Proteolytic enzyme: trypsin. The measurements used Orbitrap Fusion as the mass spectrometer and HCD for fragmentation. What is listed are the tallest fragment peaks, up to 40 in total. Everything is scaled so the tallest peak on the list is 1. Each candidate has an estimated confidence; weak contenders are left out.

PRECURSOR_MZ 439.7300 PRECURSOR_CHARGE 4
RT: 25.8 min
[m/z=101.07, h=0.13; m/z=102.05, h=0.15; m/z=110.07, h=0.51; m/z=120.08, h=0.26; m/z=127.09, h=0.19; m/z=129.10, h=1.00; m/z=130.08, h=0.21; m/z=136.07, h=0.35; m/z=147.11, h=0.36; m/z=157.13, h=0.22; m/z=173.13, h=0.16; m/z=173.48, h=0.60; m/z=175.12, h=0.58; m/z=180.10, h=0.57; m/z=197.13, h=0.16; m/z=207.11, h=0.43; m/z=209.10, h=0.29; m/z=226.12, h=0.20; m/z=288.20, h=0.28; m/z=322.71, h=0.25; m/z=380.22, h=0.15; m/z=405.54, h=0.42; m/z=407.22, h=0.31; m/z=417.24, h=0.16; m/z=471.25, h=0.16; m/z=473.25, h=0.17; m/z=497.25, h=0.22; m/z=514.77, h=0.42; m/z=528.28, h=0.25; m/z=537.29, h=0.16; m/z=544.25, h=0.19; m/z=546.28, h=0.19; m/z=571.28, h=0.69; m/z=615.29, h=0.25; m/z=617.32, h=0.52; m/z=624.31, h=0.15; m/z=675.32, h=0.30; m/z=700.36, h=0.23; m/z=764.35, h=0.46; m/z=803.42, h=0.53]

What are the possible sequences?
LAHKYDPQKEEELR (confident)

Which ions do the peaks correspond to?
101.07  imm(Q)
102.05  imm(E)
110.07  imm(H)
136.07  imm(Y)
157.13  a2
175.12  y1
288.20  y2
417.24  y3
514.77  y8^2+
546.28  y4
675.32  y5
803.42  y6

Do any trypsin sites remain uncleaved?
The chain stayed uncut after K4 and K9, which makes 2.

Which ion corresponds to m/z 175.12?
The peak at m/z 175.12 is y1: the last residue (R), charge 1+.

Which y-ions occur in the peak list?
y1, y2, y3, y4, y5, y6 and y8.

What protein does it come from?
Calponin (ROHU_015383, A0A498NNX2), residues 21 to 34 (not unique: other genes encoding it, 2).